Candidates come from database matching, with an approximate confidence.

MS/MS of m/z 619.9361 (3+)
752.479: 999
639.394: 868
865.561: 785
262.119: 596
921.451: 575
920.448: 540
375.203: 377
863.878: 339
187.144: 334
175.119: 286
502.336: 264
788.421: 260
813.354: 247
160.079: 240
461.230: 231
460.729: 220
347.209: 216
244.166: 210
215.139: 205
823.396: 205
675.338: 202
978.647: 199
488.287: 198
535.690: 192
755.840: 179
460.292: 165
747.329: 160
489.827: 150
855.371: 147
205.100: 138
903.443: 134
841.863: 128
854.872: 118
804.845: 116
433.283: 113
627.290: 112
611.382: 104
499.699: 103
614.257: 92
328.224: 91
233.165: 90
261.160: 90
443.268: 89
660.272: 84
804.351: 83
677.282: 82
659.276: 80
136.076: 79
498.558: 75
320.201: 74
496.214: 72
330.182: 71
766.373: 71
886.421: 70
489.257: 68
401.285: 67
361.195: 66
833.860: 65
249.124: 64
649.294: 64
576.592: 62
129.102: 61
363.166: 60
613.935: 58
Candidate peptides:
#1 MTDQEAIQDLWQWR with a calcium ion in place of two protons (+37.947 Da); the site is not settled	probable
Identified fragments:
752.479: 999 unassigned
639.394: 868 unassigned
865.561: 785 unassigned
262.119: 596 unassigned
921.451: 575 unassigned
920.448: 540 unassigned
375.203: 377 unassigned
863.878: 339 y13++
187.144: 334 unassigned
175.119: 286 y1
502.336: 264 unassigned
788.421: 260 y5
813.354: 247 y12++
160.079: 240 unassigned
461.230: 231 unassigned
460.729: 220 unassigned
347.209: 216 unassigned
244.166: 210 unassigned
215.139: 205 unassigned
823.396: 205 unassigned
675.338: 202 y4
978.647: 199 unassigned
488.287: 198 unassigned
535.690: 192 unassigned
755.840: 179 y11++
460.292: 165 unassigned
747.329: 160 y11-NH3++
489.827: 150 unassigned
855.371: 147 y13-NH3++
205.100: 138 a2
903.443: 134 y6
841.863: 128 unassigned
854.872: 118 y13-H2O++
804.845: 116 y12-NH3++
433.283: 113 unassigned
627.290: 112 unassigned
611.382: 104 unassigned
499.699: 103 unassigned
614.257: 92 precursor-NH3+++
328.224: 91 unassigned
233.165: 90 unassigned
261.160: 90 unassigned
443.268: 89 unassigned
660.272: 84 unassigned
804.351: 83 y12-H2O++
677.282: 82 unassigned
659.276: 80 unassigned
136.076: 79 unassigned
498.558: 75 unassigned
320.201: 74 unassigned
496.214: 72 unassigned
330.182: 71 unassigned
766.373: 71 unassigned
886.421: 70 y6-NH3
489.257: 68 y3
401.285: 67 unassigned
361.195: 66 y2
833.860: 65 unassigned
249.124: 64 unassigned
649.294: 64 unassigned
576.592: 62 unassigned
129.102: 61 unassigned
363.166: 60 unassigned
613.935: 58 precursor-H2O+++

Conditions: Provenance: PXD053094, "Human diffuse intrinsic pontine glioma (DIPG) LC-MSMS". Sample: Homo sapiens. Conditions of this sample: material: anti-Flag immunoprecipitate from whole-cell lysate; extract: Flag affinity pull-down, SDS-PAGE gel bands. The protease here was trypsin. Acquired on Q Exactive HF with HCD.